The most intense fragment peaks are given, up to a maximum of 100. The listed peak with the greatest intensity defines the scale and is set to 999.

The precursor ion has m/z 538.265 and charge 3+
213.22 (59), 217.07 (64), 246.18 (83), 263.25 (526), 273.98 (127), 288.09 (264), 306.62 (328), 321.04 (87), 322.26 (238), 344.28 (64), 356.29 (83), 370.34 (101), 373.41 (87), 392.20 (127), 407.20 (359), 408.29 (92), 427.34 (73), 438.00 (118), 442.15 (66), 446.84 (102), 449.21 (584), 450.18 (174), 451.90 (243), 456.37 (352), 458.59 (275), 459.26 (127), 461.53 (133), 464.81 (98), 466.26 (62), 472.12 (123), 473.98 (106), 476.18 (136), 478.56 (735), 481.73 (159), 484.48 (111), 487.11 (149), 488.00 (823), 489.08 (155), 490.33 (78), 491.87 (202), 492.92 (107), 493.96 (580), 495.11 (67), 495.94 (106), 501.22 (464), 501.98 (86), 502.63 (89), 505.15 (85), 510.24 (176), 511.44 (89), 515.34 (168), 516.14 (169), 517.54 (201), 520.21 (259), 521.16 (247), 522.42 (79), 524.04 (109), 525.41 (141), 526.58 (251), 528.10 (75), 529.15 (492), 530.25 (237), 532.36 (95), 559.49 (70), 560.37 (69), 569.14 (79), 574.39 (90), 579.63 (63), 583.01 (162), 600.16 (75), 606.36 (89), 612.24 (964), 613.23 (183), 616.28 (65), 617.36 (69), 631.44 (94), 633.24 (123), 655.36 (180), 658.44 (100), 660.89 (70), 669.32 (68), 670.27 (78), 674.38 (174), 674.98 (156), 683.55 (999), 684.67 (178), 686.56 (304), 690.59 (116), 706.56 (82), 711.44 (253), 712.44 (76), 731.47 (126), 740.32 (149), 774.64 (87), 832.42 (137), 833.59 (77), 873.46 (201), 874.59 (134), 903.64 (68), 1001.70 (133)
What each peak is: 392.20 (y3 +GC(+57.02)R), 449.21 (y4 +G), 612.24 (y5 +Y), 306.62 (y5 2+), 478.56 (y8 2+ +PFV), 370.34 (b4), 658.44 (b6 +C(+57.02)Q), 451.90 (b8 2+ +PF), 501.22 (b9 2+ +V), 583.01 (b10 2+ +Y), 450.18 (y4 isotope), 613.23 (y5 isotope)
Candidates:
1) KAGLC(+57.02)QPFVYGGC(+57.02)R (prob. 99%)
Mods: carbamidomethylation on C5 and carbamidomethylation on C13; Chemical formula: C70H109N21O19S2; Theoretical neutral mass: 1611.7650 Da; Matched intensity: 23%; Backbone bonds with an ion: 6 of 13; Measured neutral mass: 1611.773 Da

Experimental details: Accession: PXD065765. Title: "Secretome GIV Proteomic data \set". Sample conditions: organism: Grouper iridovirus; grouper (host cells); strain: grouper kidney (GK) cell line; material: culture supernatant (secretome); treatment: Grouper iridovirus infection; dose: MOI 0.1; time: 24 hours post infection; extract: 0.1 µm filtered, 3 kDa concentrated supernatant proteins. The sample was digested using trypsin. Instrument used: LTQ Orbitrap Velos. Fragmentation used: CID. The fragment scans are low resolution (about ±0.5 m/z).